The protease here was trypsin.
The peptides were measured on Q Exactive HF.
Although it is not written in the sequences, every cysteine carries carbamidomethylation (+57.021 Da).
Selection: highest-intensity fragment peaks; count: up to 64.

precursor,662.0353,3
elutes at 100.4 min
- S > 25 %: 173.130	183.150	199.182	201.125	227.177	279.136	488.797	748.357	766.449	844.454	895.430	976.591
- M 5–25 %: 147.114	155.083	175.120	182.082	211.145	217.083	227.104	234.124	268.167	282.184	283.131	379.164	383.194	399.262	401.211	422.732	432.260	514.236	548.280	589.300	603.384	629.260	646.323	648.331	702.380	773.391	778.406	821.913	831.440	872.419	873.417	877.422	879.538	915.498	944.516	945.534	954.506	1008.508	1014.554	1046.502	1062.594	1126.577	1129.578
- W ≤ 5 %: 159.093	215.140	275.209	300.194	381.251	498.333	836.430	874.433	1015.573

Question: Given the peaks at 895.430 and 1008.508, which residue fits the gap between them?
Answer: The two peaks differ by 113.078; this matches leucine or isoleucine (L/I), residue mass 113.084.

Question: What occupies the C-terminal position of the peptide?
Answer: The residue is lysine (K).

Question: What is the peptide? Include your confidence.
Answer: KM(ox)TLEEFLPIYSQIKK
Est. probability: 99%
Other contenders: none found

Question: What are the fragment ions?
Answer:
976.591,y8
895.430,b7
766.449,y6
488.797,y8(2+)
748.357,b6
1008.508,b8
944.516,b8-CH4SO
589.300,int. PIYSQ
147.114,y1
879.538,y7
603.384,y5
877.422,b7-H2O
379.164,int. YSQ
275.209,y2

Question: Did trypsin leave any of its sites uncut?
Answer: After K1 and K15; 2 in total.

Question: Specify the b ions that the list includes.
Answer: b6, b7 and b8.

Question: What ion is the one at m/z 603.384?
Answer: You are looking at y5 at m/z 603.384, which corresponds to the last 5 residues (SQIKK), charge 1+.